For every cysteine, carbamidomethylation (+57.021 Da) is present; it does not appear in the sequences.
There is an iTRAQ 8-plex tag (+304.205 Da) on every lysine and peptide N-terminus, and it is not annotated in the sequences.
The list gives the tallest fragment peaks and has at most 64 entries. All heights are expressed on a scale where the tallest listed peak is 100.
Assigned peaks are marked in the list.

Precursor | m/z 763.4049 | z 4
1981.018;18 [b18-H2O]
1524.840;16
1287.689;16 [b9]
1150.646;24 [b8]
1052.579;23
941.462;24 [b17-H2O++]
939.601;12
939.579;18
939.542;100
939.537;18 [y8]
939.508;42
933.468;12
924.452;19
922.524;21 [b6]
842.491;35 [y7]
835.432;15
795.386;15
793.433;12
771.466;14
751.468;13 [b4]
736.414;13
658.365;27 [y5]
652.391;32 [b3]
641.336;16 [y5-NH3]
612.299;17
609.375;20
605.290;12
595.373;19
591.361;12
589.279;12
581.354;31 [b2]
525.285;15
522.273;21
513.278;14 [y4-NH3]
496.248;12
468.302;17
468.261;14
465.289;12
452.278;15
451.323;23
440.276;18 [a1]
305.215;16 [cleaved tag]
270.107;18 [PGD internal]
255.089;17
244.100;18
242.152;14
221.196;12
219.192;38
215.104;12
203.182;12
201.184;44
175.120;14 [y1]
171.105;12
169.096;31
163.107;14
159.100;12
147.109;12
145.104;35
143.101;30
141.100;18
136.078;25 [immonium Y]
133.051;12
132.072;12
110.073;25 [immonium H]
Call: YIAVGNEVHPGDGAAGSVLPAIQNIQR
Conf.: high
Calculated monoisotopic mass: 3049.6252 Da
Measured neutral mass: 3049.590 Da

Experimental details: The analysed material came from Arachis hypogaea. The sample: run type: fraction series; material: shell; extract: high-pH reversed-phase peptide fraction; itraq channels: mixed treatment conditions. The proteins underwent trypsin digestion. Acquired on TripleTOF 5600.